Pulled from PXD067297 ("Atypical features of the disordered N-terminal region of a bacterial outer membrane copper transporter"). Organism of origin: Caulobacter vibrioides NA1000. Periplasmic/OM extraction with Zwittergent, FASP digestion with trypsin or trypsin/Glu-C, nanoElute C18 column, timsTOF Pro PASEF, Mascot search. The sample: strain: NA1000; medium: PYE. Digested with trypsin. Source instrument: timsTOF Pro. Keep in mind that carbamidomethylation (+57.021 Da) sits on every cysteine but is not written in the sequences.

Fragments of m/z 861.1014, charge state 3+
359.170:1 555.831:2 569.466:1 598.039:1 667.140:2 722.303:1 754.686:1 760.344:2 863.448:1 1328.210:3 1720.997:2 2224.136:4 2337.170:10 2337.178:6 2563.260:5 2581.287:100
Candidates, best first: unknown
Observed mass: 2580.282 Da